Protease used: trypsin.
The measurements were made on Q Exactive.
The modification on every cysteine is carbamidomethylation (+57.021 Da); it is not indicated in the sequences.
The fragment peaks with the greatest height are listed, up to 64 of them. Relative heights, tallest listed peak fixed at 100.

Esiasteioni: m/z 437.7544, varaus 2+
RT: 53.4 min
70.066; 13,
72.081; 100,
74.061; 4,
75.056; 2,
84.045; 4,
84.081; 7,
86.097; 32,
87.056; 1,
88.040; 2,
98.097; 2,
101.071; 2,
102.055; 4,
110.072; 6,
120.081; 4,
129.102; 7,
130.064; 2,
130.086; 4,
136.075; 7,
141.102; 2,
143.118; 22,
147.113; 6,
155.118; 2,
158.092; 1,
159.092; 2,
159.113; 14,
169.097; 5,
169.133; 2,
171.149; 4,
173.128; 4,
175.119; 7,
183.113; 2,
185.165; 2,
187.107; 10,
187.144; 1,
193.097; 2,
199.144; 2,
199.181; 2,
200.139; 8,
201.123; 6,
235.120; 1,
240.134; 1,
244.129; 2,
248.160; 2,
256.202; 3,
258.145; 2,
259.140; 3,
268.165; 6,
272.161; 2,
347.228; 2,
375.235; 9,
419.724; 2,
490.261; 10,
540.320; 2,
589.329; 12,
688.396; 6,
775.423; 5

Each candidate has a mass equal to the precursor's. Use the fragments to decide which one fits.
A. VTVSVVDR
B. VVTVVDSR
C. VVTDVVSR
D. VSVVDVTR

Select D (VSVVDVTR).

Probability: 99%
What each peak is:
* 72.08 = V immonium
* 74.06 = T immonium
* 88.04 = D immonium
* 158.09 = y1-NH3
* 159.11 = a2
* 169.10 = b2-H2O
* 171.15 = VV-CO internal
* 173.13 = VT-CO internal
* 175.12 = y1
* 183.11 = VT-H2O internal
* 187.11 = b2
* 199.14 = VV internal
* 201.12 = VT internal
* 259.14 = y2-NH3
* 268.17 = b3-H2O
* 375.24 = y3
* 490.26 = y4
* 589.33 = y5
* 688.40 = y6
* 775.42 = y7